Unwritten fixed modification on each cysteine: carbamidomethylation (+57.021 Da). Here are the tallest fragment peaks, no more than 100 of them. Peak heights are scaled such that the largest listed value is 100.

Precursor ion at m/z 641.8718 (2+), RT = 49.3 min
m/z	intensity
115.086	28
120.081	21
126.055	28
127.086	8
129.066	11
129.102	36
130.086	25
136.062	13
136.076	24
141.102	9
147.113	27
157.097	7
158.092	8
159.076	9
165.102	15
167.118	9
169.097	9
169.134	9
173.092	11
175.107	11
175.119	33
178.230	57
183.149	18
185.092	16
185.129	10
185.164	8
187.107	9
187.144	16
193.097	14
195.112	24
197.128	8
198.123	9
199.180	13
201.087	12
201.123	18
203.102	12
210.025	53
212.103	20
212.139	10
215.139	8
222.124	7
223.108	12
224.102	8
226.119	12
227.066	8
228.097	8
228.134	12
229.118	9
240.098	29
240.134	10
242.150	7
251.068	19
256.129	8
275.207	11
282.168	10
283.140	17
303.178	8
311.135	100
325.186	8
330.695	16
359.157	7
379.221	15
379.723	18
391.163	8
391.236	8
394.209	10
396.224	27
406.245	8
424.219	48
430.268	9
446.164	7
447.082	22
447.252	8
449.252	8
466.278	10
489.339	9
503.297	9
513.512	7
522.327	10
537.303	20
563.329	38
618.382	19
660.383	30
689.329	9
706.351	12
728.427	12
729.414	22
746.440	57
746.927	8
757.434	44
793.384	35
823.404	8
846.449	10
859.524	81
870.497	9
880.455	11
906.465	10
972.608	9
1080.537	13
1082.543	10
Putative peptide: (-17.03)-QQALIQETLKK
Posterior probability: 99%
Other contenders: none close
Modified residues: cyclisation to pyroglutamate on the N-terminus | Theoretical neutral mass: 1281.7293 Da | Precursor mass error: -0.2 ppm | Neutral mass: 1281.729 Da
Fragment matches:
* 129.102 = y(1)-H2O+
* 130.086 = y(1)-NH3+
* 147.113 = y(1)+
* 212.103 = a(2)+
* 240.098 = b(2)+
* 275.207 = y(2)+
* 283.140 = a(3)+
* 311.135 = b(3)+
* 359.157 = internal-QET
* 396.224 = a(4)+
* 424.219 = b(4)+
* 430.268 = y(7)++
* 489.339 = y(4)+
* 522.327 = y(9)++
* 537.303 = b(5)+
* 618.382 = y(5)+
* 728.427 = y(6)-H2O+
* 729.414 = y(6)-NH3+
* 746.440 = y(6)+
* 859.524 = y(7)+
* 972.608 = y(8)+

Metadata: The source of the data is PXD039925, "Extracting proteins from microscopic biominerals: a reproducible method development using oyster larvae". Sample source (organism): Magallana hongkongensis. Sample conditions: material: larval shell; time: larva. The digestion used trypsin. MS instrument: Orbitrap Fusion Lumos | fragmentation: HCD.